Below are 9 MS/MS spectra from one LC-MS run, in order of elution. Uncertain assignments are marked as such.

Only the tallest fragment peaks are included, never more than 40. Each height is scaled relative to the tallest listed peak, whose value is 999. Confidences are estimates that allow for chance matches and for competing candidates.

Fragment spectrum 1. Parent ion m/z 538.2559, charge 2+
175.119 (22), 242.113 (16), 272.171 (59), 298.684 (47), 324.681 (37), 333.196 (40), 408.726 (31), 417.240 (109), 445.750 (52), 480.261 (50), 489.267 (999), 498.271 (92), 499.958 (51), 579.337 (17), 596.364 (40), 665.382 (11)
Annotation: 175.119 -> y1 | 272.171 -> y2 | 596.364 -> y5 | 298.684 -> y5++ | 242.113 -> b3 | 579.337 -> y5-NH3 | 665.382 -> y6-H3PO4 | 333.196 -> y6-H3PO4++ | 417.240 -> y8-H3PO4++ | 445.750 -> y9-H3PO4++ | 489.267 -> parent-H3PO4++
First choice: SGPAS[Phospho]PARPR [secure]

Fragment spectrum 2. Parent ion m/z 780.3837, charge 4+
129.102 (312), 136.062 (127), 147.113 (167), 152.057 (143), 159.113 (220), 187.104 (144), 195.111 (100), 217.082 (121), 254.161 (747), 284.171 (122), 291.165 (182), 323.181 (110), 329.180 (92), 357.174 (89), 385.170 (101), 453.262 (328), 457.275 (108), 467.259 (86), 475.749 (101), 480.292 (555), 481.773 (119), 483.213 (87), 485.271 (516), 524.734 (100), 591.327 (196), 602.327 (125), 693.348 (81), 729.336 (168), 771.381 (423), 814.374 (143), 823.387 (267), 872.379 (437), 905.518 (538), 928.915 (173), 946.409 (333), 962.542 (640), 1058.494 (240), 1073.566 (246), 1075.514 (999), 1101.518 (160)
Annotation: 147.113 -> y1 | 284.171 -> y2 | 480.292 -> y4 | 905.518 -> y8 | 453.262 -> y8++ | 962.542 -> y9 | 481.773 -> y9++ | 254.161 -> b2 | 729.336 -> b12++ | 872.379 -> b15++ | 928.915 -> b16++ | 129.102 -> y1-H2O | 591.327 -> y5-NH3 | 1073.566 -> y10-NH3 | 323.181 -> b3-H2O | 483.213 -> b4-H2O | 693.348 -> b6-H2O | 475.749 -> b8-H2O++ | 823.387 -> b15-H3PO4++ | 329.180 -> int. NIT
First choice: RPSC[Carbamidomethyl]PLKEPS[Phospho]PQN[Deamidated]GNITAQGPSIQPVHK [uncertain]; else RPSC[Carbamidomethyl]PLKEPS[Phospho]PQNGN[Deamidated]ITAQGPSIQPVHK [outside chance]

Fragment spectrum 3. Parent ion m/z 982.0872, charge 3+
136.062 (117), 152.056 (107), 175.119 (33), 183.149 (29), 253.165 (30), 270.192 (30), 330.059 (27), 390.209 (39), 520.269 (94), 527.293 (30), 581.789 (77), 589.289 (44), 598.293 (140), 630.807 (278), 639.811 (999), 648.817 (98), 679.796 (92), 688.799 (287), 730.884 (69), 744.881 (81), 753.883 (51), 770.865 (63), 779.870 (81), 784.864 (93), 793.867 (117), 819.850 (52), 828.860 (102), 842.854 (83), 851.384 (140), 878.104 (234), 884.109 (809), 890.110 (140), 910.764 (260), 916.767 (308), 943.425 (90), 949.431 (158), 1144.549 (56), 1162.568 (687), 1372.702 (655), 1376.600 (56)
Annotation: 175.119 -> y1 | 390.209 -> y3 | 851.384 -> y8 | 1162.568 -> y11 | 581.789 -> y11++ | 1372.702 -> y13 | 270.192 -> b2 | 527.293 -> b4 | 1144.549 -> y11-H2O | 253.165 -> b2-NH3 | 520.269 -> b9-H3PO4++ | 842.854 -> b14-H3PO4++ | 949.431 -> parent-H3PO4+++
First choice: LREQGTES[Phospho]RS[Phospho]ST[Phospho]PLPTISSSAENTR [outside chance]; else LREQGT[Phospho]ESRS[Phospho]ST[Phospho]PLPTISSSAENTR [outside chance]; else LREQGTES[Phospho]RSS[Phospho]T[Phospho]PLPTISSSAENTR [outside chance]; else LREQGTES[Phospho]RS[Phospho]S[Phospho]TPLPTISSSAENTR [outside chance]
The fragments leave the site open.

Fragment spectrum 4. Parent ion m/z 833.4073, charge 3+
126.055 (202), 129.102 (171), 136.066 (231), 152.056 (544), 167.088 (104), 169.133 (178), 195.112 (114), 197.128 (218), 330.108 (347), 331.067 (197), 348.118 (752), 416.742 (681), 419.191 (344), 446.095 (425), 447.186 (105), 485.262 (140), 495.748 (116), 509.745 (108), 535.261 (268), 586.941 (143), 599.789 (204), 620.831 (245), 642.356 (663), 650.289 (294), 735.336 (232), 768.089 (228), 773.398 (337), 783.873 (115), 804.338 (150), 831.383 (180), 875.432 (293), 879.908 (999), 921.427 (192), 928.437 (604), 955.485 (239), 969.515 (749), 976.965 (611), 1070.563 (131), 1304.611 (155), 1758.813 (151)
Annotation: 642.356 -> y7 | 773.398 -> y8 | 969.515 -> y10 | 485.262 -> y10++ | 1070.563 -> y11 | 928.437 -> b17++ | 976.965 -> b18++ | 129.102 -> y1-H2O | 921.427 -> b9-H3PO4 | 509.745 -> b10-H3PO4++
First choice: KEGSYSSLS[Phospho]PPTLTPVMPVNAGGK via the M+1 peak [uncertain]; else KEGS[Phospho]YSSLSPPTLTPVMPVNAGGK via the M+1 peak [outside chance]; else KEGSYSS[Phospho]LSPPTLTPVMPVNAGGK via the M+1 peak [outside chance]; else KEGSYS[Phospho]SLSPPTLTPVMPVNAGGK via the M+1 peak [outside chance]
The fragments leave the site open.

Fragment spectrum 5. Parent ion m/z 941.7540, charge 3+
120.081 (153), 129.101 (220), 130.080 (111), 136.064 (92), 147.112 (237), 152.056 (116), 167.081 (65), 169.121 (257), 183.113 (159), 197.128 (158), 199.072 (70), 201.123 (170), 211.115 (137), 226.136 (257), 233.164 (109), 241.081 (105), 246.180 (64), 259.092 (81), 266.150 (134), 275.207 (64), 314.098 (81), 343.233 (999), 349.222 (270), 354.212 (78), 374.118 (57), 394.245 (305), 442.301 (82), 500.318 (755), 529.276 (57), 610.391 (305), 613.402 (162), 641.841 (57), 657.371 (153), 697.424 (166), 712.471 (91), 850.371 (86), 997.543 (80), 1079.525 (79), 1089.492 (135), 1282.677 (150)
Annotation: 147.112 -> y1 | 246.180 -> y2 | 343.233 -> y3 | 442.301 -> y4 | 610.391 -> y6 | 697.424 -> y7 | 997.543 -> y9 | 1282.677 -> y12 | 641.841 -> y12++ | 394.245 -> b4 | 1079.525 -> b10 | 129.101 -> y1-H2O | 657.371 -> b7-H3PO4 | 197.128 -> int. PV | 266.150 -> int. PPA
First choice: KPPAPPS[Phospho]PVQS[Phospho]QS[Phospho]PSTNWSPAVPVK [probable]

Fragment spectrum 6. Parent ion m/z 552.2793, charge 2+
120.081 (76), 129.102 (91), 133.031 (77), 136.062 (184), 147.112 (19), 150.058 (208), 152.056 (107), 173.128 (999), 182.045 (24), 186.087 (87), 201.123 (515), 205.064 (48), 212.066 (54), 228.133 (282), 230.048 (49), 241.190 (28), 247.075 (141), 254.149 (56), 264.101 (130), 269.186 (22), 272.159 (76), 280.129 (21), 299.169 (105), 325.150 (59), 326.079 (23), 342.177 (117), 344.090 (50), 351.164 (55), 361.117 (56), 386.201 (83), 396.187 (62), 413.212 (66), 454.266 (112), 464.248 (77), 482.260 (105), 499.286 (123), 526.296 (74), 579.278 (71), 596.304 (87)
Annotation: 150.058 -> y1 | 264.101 -> y2 | 201.123 -> b2 | 272.159 -> b3 | 386.201 -> b4 | 499.286 -> b5 | 247.075 -> y2-NH3 | 361.117 -> y3-NH3 | 254.149 -> b3-H2O | 482.260 -> b5-NH3 | 596.304 -> b6-NH3 | 173.128 -> a2 | 186.087 -> int. AN | 228.133 -> int. NL | 299.169 -> int. LAN | 342.177 -> int. NLN | 413.212 -> int. ANLN
First choice: SLANLNLNNM [secure]

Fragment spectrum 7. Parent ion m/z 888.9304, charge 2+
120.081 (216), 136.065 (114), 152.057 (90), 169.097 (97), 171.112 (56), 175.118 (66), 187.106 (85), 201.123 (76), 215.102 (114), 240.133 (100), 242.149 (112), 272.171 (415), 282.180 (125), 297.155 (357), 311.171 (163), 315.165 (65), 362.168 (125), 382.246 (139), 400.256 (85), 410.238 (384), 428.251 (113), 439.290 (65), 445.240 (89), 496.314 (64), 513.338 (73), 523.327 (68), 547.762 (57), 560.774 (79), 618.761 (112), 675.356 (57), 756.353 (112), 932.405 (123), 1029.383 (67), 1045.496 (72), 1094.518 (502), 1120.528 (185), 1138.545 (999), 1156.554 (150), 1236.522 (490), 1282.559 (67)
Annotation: 175.118 -> y1 | 272.171 -> y2 | 1236.522 -> y11 | 618.761 -> y11++ | 201.123 -> b2 | 428.251 -> b5 | 1138.545 -> y11-H3PO4 | 282.180 -> b3-H2O | 410.238 -> b5-H2O | 523.327 -> b6-H2O | 400.256 -> a5 | 169.097 -> int. SV-H2O | 171.112 -> int. VA | 187.106 -> int. SV | 242.149 -> int. AGI | 315.165 -> int. SVAG
First choice: LSVAGIPGLDEANTS[Phospho]PR [probable]

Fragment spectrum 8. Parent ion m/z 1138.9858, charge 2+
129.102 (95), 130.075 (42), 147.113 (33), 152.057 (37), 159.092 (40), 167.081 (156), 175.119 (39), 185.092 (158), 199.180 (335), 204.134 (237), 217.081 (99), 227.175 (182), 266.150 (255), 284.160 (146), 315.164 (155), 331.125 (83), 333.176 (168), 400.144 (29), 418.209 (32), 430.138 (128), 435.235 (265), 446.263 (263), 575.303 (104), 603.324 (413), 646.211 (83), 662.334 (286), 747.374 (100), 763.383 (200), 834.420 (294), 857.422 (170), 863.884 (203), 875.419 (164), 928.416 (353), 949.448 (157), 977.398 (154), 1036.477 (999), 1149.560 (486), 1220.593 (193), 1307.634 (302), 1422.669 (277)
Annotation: 147.113 -> y1 | 204.134 -> y2 | 333.176 -> y3 | 446.263 -> y4 | 575.303 -> y5 | 662.334 -> y6 | 763.383 -> y7 | 834.420 -> y8 | 949.448 -> y9 | 1036.477 -> y10 | 1149.560 -> y11 | 1220.593 -> y12 | 1307.634 -> y13 | 1422.669 -> y14 | 227.175 -> b2 | 129.102 -> y1-H2O | 315.164 -> y3-H2O | 199.180 -> a2 | 217.081 -> int. SE | 331.125 -> int. SEN
First choice: IISENS[Phospho]MDSAISDATSELEGK [uncertain]; else IIS[Phospho]ENSMDSAISDATSELEGK [outside chance]
The fragments leave the site open.

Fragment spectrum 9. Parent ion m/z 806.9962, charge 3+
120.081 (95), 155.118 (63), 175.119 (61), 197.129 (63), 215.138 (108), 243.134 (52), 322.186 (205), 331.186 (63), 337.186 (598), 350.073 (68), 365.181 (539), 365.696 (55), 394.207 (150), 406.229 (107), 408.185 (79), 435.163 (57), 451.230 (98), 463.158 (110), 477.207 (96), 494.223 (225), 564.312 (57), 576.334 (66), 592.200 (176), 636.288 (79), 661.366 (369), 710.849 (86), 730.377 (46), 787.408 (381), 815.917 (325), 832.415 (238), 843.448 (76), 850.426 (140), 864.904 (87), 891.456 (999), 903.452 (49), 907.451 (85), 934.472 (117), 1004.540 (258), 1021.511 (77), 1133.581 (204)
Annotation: 175.119 -> y1 | 322.186 -> y2 | 451.230 -> y3 | 564.312 -> y4 | 661.366 -> y5 | 331.186 -> y5++ | 864.904 -> y14++ | 243.134 -> b2 | 365.696 -> y6-H3PO4++ | 787.408 -> y7-H3PO4 | 394.207 -> y7-H3PO4++ | 934.472 -> y8-H3PO4 | 1021.511 -> y9-H3PO4 | 710.849 -> y12-H3PO4++ | 815.917 -> y14-H3PO4++ | 215.138 -> a2 | 435.163 -> int. GS[Phospho]PL | 120.081 -> immonium F
First choice: ELS[Phospho]NS[Phospho]PLRENSFGS[Phospho]PLEFR [secure]

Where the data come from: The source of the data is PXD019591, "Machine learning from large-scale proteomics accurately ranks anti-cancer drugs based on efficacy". Organism(s): Homo sapiens. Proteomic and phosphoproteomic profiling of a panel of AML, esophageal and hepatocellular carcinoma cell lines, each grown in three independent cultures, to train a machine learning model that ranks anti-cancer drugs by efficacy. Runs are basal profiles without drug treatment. Experimental condition: material: cancer cell line. Digestion of the proteins employed trypsin. Spectrometer: Q Exactive Plus.